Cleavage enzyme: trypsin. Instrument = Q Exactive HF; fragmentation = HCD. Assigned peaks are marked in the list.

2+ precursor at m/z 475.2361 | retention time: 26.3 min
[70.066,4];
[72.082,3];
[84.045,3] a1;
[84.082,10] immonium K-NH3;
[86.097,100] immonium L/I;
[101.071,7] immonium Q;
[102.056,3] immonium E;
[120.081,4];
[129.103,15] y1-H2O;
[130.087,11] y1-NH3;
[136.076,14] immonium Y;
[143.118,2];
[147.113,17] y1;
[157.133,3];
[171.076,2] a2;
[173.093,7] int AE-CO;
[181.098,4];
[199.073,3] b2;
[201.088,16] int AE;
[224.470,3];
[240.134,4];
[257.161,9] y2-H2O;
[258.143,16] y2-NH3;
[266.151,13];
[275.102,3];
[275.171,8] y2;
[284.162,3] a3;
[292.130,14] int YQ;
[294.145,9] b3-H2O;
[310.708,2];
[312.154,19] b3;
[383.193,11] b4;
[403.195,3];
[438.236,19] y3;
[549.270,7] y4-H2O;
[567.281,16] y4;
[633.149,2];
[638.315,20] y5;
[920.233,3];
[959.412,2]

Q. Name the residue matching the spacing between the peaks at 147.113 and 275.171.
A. Observed difference: 128.058. Matching residue: glutamine (Q). Residue mass: 128.059.

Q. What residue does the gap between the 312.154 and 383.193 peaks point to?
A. A difference of 71.039 is observed; it matches alanine (A), residue mass 71.037.

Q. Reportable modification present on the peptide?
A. Yes, specifically cyclisation to pyroglutamate on the N-terminus.

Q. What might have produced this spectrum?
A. (pyro)-QSLAEYQK, probability 0.99

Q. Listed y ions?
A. y1, y2, y3, y4 and y5.

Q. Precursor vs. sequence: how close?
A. Against the calculated m/z of 475.2349, the error is +2.5 ppm.

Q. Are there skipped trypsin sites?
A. Zero.